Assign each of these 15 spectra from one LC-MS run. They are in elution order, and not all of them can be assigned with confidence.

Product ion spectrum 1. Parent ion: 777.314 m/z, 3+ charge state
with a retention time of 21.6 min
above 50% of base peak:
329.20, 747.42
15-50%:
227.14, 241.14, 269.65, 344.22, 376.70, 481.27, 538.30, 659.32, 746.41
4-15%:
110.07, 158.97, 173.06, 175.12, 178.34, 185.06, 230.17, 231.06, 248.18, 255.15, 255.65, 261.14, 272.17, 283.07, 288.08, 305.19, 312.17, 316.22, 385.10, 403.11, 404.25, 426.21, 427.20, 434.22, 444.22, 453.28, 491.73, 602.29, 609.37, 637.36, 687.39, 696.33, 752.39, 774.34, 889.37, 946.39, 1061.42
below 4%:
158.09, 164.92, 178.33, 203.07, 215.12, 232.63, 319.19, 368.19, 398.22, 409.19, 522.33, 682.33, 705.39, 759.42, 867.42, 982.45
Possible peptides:
1. [TMT6plex]-NHGVDDDGDDDGDDGGTDGPR (prob. 99%)
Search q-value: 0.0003; Taxon: Homo sapiens
Peak labels: y3 329.20; b3^2+ 269.65; b3 538.30; b2^2+ 241.14; b1 344.22; y7 659.32; b5^2+ 376.70; b2 481.27; y1 175.12; a2 453.28; b6^2+ 434.22; y10 946.39; cleaved tag 230.17; y4 444.22; y8 774.34; b5 752.39; DDG internal 288.08; immonium H 110.07; b4 637.36; y3-17 312.17; y2-17 255.15; DD internal 231.06; DG internal 173.06; a4 609.37; y4-18 426.21; y2 272.17; DDDG internal 403.11; b3-17^2+ 261.14; y9 889.37; y11 1061.42; y6 602.29; a1 316.22; b7^2+ 491.73; y4-17 427.20; b4^2+ 319.19; DD-28 internal 203.07; b7 982.45; b6 867.42; b5-17^2+ 368.19; b2-17^2+ 232.63; HGVD internal 409.19; y1-17 158.09

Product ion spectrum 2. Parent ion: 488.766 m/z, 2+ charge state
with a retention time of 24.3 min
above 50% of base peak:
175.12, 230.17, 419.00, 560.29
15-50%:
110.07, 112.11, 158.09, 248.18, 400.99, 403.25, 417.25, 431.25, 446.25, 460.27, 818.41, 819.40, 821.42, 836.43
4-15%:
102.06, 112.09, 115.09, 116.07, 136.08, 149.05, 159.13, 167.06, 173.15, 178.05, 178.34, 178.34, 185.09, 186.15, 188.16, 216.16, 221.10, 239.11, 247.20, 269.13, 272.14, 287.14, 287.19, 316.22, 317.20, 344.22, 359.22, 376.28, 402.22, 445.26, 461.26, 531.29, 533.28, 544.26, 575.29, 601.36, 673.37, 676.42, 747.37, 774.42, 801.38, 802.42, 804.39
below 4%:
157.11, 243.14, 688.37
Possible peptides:
1. [TMT6plex]-SGADLER (prob. 45%)
Peak labels: y1 175.12; b4 560.29; cleaved tag 230.17; y3 417.25; y1-17 158.09; immonium E 102.06; b5 673.37; immonium R-17 112.09; b6 802.42; b3 445.26; y2-17 287.14; b1 317.20; a6 774.42; y1-18 157.11

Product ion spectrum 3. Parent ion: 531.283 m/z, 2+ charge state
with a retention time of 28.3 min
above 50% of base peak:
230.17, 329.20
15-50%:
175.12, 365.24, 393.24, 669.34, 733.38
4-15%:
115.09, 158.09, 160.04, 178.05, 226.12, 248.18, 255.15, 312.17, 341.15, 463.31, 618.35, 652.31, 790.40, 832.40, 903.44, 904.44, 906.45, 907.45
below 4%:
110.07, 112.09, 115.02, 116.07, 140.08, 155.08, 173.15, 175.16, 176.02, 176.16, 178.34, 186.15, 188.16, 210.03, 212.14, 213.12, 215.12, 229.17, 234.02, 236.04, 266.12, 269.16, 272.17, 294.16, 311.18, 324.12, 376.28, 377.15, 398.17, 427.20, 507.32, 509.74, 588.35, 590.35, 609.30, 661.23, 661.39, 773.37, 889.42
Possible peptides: unassigned

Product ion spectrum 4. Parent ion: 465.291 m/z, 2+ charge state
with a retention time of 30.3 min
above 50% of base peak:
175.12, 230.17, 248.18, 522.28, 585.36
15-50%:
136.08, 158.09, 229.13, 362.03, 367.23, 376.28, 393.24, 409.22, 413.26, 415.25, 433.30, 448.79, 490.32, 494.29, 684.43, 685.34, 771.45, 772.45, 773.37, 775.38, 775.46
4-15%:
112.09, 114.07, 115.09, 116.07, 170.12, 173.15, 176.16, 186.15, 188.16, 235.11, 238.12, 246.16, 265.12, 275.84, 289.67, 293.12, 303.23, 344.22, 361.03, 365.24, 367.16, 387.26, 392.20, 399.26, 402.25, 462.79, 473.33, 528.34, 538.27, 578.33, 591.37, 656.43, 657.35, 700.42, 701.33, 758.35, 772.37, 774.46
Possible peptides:
1. [TMT6plex]-NAIGVAR (prob. 85%)
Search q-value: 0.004
Peak labels: y1 175.12; cleaved tag 230.17; b4 585.36; y1-17 158.09; y2-17 229.13; b2 415.25; b5 684.43; b1 344.22; b3 528.34; immonium R-17 112.09; a5 656.43; y2 246.16; a2 387.26; y4 402.25

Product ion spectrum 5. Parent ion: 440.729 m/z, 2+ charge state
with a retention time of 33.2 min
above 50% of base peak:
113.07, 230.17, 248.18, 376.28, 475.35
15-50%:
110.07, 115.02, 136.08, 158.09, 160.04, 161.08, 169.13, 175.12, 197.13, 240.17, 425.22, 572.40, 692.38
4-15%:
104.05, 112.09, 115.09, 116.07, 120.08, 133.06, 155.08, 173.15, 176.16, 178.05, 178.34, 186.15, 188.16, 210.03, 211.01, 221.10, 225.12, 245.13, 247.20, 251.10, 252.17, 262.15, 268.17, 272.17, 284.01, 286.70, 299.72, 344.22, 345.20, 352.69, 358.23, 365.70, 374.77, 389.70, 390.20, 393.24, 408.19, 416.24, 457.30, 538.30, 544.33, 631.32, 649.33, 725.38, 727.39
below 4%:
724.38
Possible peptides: no reliable match

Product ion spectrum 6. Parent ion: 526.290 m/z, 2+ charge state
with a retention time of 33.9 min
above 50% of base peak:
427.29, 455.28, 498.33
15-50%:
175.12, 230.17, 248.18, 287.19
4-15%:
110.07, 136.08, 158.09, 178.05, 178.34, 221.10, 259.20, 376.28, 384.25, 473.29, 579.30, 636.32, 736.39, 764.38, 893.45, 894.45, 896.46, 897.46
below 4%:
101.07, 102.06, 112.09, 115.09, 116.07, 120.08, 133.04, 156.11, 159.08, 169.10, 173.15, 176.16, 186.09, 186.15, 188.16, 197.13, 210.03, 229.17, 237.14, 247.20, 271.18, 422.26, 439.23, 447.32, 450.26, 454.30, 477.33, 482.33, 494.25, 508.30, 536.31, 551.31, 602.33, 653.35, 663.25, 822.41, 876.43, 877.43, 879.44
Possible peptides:
1. [TMT6plex]-GYEGQLR (prob. 85%)
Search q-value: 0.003; Taxon: Homo sapiens
Peak labels: cleaved tag 230.17; b1 287.19; y1 175.12; b5 764.38; b3 579.30; y4 473.29; b4 636.32; immonium Y 136.08; y1-17 158.09; a1 259.20; a5 736.39; b2 450.26; y2-17 271.18; immonium R-17 112.09; immonium E 102.06; a2 422.26; immonium Q 101.07; a3 551.31; y5 602.33

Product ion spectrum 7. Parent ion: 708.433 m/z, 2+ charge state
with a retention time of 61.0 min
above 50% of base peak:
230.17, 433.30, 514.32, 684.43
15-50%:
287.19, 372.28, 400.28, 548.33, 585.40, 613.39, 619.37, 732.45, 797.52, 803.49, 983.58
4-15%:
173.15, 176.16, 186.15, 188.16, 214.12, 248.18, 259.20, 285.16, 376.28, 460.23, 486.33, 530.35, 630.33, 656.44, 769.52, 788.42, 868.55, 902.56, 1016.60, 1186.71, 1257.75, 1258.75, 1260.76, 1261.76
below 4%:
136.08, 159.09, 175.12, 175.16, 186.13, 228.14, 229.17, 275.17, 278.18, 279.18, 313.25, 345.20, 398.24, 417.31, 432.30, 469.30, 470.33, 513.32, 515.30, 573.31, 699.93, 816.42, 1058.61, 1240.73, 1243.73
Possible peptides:
1. [TMT6plex]-GLNVAEVQK[TMT6plex] (prob. 99%)
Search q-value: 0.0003
Peak labels: cleaved tag 230.17; b3 514.32; b5 684.43; b4 613.39; b1 287.19; a2 372.28; y3-18 585.40; b2 400.28; y5 803.49; y4 732.45; y1 376.28; a3 486.33; a1 259.20; y7 1016.60; a5 656.44; NVA internal 285.16; y6 902.56; NV internal 214.12; LN internal 228.14; NV-28 internal 186.13; prec-17^2+ 699.93; LNVA internal 398.24

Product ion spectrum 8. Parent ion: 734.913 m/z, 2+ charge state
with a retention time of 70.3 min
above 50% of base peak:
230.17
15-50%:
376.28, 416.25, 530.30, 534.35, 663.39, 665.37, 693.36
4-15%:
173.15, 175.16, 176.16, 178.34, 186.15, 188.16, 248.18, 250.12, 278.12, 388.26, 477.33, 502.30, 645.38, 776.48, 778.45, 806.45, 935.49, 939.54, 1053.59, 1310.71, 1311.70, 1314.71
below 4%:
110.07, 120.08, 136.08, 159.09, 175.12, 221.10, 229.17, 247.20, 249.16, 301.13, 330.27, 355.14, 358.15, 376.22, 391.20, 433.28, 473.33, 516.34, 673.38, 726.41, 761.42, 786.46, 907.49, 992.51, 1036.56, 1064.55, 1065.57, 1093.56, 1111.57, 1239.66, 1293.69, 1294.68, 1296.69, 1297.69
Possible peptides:
1. [TMT6plex]-WNYIEGTK[TMT6plex] (prob. 99%)
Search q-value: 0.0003; Taxon: Homo sapiens
Peak labels: cleaved tag 230.17; b2 530.30; b3 693.36; y3 534.35; y4 663.39; a3 665.37; y1 376.28; b1 416.25; a1 388.26; b4 806.45; y5 776.48; b5 935.49; y2 477.33; y7 1053.59; y6 939.54; a2 502.30; a4 778.45; NY-28 internal 250.12; y4-18 645.38; NY internal 278.12; b6 992.51; immonium Y 136.08; a5 907.49; NYI internal 391.20; b7 1093.56; y7-17 1036.56; immonium W 159.09; y3-18 516.34; a7 1065.57; prec-17^2+ 726.41

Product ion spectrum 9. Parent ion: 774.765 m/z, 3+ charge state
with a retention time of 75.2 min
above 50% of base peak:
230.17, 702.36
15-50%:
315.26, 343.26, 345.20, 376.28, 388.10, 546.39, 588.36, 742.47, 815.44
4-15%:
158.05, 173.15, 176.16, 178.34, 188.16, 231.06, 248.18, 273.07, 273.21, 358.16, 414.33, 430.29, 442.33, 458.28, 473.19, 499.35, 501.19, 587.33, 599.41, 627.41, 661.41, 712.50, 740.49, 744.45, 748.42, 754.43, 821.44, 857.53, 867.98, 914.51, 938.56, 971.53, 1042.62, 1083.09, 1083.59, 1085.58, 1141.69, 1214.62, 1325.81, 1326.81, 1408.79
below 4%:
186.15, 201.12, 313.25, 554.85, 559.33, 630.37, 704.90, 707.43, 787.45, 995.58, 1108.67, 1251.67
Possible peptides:
1. [TMT6plex]-DLEDIVGGGEYK[TMT6plex]PDK[TMT6plex] (prob. 99%)
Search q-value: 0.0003; Taxon: Homo sapiens
Peak labels: cleaved tag 230.17; b4 702.36; y1 376.28; y3 588.36; b1 345.20; b5 815.44; b3 587.33; b6 914.51; b2 458.28; a2 430.29; b10 1214.62; LED internal 358.16; y9 1408.79; b12^2+ 867.98; y10^2+ 754.43; b9 1085.58; b7 971.53; y9^2+ 704.90; a3 559.33; a5 787.45; y5^2+ 554.85

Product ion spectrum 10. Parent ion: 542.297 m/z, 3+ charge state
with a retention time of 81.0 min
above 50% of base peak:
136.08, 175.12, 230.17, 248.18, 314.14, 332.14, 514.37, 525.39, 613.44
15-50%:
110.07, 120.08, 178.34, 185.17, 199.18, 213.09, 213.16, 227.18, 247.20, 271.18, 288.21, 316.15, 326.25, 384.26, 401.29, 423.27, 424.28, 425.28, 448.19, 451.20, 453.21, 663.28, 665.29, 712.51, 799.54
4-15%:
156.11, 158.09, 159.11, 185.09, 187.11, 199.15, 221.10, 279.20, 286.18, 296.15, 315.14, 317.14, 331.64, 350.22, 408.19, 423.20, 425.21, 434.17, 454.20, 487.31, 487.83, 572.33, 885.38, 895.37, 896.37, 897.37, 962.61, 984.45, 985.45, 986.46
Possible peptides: no peptide assigned

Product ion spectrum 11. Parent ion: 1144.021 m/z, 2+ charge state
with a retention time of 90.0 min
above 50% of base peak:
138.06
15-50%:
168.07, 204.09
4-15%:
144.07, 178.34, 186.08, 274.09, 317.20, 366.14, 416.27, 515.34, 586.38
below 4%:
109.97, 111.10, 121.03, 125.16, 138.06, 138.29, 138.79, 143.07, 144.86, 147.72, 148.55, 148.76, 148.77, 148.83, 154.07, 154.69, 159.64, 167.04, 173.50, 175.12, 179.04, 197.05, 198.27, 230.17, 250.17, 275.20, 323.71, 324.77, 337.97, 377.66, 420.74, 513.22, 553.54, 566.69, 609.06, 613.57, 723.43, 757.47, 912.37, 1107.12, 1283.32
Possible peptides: no reliable match

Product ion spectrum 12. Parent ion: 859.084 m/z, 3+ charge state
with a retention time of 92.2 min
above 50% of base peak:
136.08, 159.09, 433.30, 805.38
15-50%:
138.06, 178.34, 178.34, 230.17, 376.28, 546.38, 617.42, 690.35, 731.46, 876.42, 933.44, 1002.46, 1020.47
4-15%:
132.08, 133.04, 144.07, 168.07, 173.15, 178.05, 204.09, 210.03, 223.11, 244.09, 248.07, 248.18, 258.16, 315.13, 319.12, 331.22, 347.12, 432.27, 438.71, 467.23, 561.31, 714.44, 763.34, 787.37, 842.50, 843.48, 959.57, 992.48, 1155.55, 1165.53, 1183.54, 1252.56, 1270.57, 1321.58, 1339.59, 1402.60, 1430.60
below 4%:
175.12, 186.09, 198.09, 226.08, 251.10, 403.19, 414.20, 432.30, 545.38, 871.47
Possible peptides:
1. [TMT6plex]-TTEEDAGSYSC[Carbamidomethyl]WVENAIGK[TMT6plex] (prob. 99%)
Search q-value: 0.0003; Taxon: Homo sapiens
Peak labels: y2 433.30; immonium W 159.09; b5 805.38; immonium Y 136.08; y3 546.38; b8 1020.47; b8-18 1002.46; cleaved tag 230.17; b7 933.44; y1 376.28; b6 876.42; y5 731.46; y4 617.42; b4 690.35; b3 561.31; a8 992.48; b9 1183.54; immonium C(cam) 133.04; b11 1430.60; b10-18 1252.56; b10 1270.57; y6-17 843.48; a9 1155.55; SC[Carbamidomethyl] internal 248.07; a11 1402.60; b2 432.27; b9-18 1165.53; C[Carbamidomethyl]W internal 347.12; y6-18 842.50; ENA internal 315.13; y7 959.57; SY-28 internal 223.11; C[Carbamidomethyl]W-28 internal 319.12; b1 331.22; EN internal 244.09; y5-17 714.44; b5-18 787.37; SY internal 251.10; EN-18 internal 226.08; NA internal 186.09; VENA internal 414.20

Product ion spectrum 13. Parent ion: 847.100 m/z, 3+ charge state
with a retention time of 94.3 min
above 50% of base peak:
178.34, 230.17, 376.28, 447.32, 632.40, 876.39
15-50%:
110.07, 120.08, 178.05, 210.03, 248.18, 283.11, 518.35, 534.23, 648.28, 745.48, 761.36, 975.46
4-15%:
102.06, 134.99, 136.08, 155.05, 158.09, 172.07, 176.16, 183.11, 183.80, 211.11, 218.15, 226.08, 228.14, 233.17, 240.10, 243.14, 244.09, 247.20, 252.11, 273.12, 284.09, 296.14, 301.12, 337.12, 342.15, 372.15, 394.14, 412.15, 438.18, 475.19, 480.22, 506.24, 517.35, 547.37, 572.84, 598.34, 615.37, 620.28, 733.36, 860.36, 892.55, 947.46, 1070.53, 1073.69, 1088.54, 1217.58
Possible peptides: unassigned

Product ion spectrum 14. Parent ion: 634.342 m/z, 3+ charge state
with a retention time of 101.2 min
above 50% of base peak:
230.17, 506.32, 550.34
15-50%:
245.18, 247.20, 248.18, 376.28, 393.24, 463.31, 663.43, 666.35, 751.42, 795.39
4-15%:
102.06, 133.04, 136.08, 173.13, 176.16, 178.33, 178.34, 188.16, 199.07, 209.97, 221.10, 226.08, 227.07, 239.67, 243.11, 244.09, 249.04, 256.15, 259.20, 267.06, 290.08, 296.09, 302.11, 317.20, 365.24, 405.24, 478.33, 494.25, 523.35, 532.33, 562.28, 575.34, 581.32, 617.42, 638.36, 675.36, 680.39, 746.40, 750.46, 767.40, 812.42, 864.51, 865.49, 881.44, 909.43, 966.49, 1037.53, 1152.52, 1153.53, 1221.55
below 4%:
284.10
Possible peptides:
1. [TMT6plex]-SYTVAIAGYALAQMGR (prob. 90%)
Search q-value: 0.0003; Taxon: Homo sapiens
Peak labels: cleaved tag 230.17; b5 751.42; immonium Y 136.08; b4 680.39; b3 581.32; y5 562.28; y9 966.49; y7 746.40; y10 1037.53; b1 317.20; y6 675.36; b6 864.51
Likely also present: [TMT6plex]-YIC[Carbamidomethyl]ENQDSISSK[TMT6plex] (3+, m/z 634.66): y1 376.28; y2 463.31; b2 506.32; y3 550.34; y4 663.43; b3 666.35; y5 750.46; b4 795.39; y6 865.49; b5 909.43; b7 1152.52

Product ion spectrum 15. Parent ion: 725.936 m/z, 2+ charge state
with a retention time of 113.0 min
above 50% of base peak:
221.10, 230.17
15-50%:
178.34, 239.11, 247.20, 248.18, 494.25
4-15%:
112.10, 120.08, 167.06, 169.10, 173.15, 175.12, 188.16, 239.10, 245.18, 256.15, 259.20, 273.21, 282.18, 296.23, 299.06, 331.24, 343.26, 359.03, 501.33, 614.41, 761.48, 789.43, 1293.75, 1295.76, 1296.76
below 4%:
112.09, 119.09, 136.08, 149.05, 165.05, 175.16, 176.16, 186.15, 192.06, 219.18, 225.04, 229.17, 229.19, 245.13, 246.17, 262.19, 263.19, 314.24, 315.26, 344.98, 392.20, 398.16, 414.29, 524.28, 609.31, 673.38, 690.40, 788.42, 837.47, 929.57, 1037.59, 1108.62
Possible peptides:
1. [TMT6plex]-LASLFPALFSR (prob. 90%)
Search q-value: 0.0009; Taxon: Homo sapiens
Peak labels: cleaved tag 230.17; immonium F 120.08; b5 761.48; y1 175.12; b4 614.41; b3 501.33; b1 343.26; a1 315.26; b2 414.29; y10 1108.62; b7 929.57; y6 690.40; y7 837.47; y9 1037.59; y2-17 245.13; y6-17 673.38; y3-17 392.20; immonium R-17 112.09

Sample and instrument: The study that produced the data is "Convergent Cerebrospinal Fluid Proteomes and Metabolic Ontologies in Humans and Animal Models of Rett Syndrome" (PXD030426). The study's record names Homo sapiens and Rattus norvegicus. Cleavage enzyme: trypsin. Spectra were recorded on Orbitrap Fusion Lumos using HCD fragmentation.